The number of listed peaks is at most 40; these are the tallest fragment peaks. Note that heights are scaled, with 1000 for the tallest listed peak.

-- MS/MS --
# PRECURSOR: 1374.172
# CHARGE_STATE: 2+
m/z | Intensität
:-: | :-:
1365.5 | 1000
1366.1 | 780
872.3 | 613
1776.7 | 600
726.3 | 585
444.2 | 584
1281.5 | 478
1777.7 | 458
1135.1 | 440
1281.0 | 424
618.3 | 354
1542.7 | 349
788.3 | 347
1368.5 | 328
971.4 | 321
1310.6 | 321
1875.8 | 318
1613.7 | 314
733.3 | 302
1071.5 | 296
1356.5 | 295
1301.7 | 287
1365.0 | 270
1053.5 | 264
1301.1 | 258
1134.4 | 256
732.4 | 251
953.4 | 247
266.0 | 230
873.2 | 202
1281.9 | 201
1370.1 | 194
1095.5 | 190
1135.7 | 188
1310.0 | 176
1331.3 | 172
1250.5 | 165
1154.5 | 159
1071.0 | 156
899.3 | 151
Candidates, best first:
1. ADYEKHKVYAC[+57.0215]EVTHQGLSSPVTK | almost certain, 99%
Mods: carbamidomethylation on C11
Molecular formula: C120H187N33O39S
Share of listed intensity explained: 64%
Bonds covered: 14 of 23
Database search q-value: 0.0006
Residues whose order the peaks leave open: A1-D2, Y3-E4, H6-K7, C11-V13, H15-Q16, G17-L18, P21-V22
Annotation: y4 at 444.2; y6 at 618.3; b6-H2O at 726.3; y8 at 788.3; b7 at 872.3; b7 13C at 873.2; b8-H2O at 953.4; b8 at 971.4; y10 at 1053.5; y19^2 at 1071.5; b9 at 1134.4; y20^2 at 1135.1; y11 at 1154.5; b22^2 at 1250.5; y22^2 at 1281.5; b23^2 at 1301.1; precursor-H2O^2 at 1365.0; precursor-NH3^2 at 1366.1; y14 at 1542.7; y15 at 1613.7; y16 at 1776.7; y16 13C at 1777.7; y17 at 1875.8

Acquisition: The sample comes from Homo sapiens. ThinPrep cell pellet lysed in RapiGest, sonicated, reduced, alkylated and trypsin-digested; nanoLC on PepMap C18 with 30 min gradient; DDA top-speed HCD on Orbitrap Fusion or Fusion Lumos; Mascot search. Recorded for this sample: material: cervical cytology cells (ThinPrep liquid-based sample); method: Orbitrap Fusion Lumos, DDA. Digested with trypsin. Low-resolution MS/MS; allow 0.5 m/z on fragment masses.